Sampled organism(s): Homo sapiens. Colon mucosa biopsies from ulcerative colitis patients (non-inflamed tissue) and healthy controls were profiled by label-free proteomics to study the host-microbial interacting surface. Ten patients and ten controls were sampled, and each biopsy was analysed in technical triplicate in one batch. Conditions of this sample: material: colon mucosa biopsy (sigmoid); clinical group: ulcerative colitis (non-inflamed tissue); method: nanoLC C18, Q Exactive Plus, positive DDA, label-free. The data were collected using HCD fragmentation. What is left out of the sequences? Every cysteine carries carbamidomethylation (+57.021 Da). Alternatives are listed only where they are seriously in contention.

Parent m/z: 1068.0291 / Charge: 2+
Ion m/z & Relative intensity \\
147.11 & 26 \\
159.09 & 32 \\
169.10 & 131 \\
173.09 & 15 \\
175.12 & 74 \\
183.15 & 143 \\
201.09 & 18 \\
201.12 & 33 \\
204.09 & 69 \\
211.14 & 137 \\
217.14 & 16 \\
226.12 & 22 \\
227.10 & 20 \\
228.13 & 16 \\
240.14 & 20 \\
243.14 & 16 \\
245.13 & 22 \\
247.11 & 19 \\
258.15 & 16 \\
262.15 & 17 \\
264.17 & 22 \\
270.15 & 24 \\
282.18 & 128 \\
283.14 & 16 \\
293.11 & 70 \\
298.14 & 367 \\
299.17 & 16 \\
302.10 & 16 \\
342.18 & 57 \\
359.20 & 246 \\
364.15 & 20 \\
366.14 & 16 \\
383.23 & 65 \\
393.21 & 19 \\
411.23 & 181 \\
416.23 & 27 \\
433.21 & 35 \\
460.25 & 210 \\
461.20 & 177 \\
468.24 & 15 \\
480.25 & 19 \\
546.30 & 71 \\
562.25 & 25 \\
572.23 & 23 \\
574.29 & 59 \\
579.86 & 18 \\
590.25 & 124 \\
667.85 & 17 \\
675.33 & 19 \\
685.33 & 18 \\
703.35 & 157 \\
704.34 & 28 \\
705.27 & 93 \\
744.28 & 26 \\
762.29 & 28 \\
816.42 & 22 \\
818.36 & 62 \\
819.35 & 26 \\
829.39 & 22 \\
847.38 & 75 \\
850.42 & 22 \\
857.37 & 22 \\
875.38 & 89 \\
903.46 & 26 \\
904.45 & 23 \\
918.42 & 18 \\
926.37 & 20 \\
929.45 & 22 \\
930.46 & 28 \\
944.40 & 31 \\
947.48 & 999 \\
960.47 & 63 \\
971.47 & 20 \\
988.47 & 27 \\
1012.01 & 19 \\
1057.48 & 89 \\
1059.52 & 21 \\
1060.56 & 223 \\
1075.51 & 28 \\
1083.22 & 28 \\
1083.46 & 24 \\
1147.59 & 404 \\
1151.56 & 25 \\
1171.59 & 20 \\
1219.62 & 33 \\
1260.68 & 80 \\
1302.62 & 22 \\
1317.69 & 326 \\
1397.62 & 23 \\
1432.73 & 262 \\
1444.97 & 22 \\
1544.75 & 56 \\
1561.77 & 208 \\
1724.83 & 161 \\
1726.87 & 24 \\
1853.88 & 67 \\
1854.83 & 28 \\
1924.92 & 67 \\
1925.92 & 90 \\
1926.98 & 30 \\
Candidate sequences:
1) LPAEYEDGLSLPFGWTPSR	99%
PTMs: none | Elemental formula: C99H143N23O30 | Mass error: +3.1 ppm | Cleavages seen: 16 of 18 | Source protein: Eosinophil peroxidase (EPX, P11678) | Residues: 171-189 | Observed mass: 2134.044 Da
Ions assigned: 159.09 -> Imm-W, 169.10 -> PA internal, 173.09 -> AE-CO internal, 175.12 -> y1, 183.15 -> a2, 201.09 -> AE internal, 201.12 -> LS internal, 211.14 -> b2, 240.14 -> GLS-H2O internal, 245.13 -> y2-NH3, 258.15 -> GLS internal, 262.15 -> y2, 264.17 -> b3-H2O, 282.18 -> b3, 293.11 -> EY internal, 298.14 -> PAE internal, 302.10 -> EDG internal, 342.18 -> y3-NH3, 359.20 -> y3, 364.15 -> AEY internal, 383.23 -> a4, 393.21 -> b4-H2O, 411.23 -> b4, 460.25 -> y4, 461.20 -> PAEY internal, 546.30 -> a5, 574.29 -> b5, 590.25 -> PAEYE internal, 685.33 -> b6-H2O, 703.35 -> y6, 705.27 -> PAEYED internal, 818.36 -> b7, 847.38 -> a8, 850.42 -> y7, 857.37 -> b8-H2O, 875.38 -> b8, 918.42 -> y16-H2O²⁺, 929.45 -> y8-H2O, 930.46 -> y8-NH3, 947.48 -> y8, 960.47 -> a9, 988.47 -> b9, 1057.48 -> b10-H2O, 1059.52 -> precursor-NH3²⁺, 1060.56 -> y9, 1075.51 -> b10, 1147.59 -> y10, 1260.68 -> y11, 1317.69 -> y12, 1432.73 -> y13, 1544.75 -> y14-NH3, 1561.77 -> y14, 1724.83 -> y15, 1853.88 -> y16, 1924.92 -> y17, 1925.92 -> y17 iso1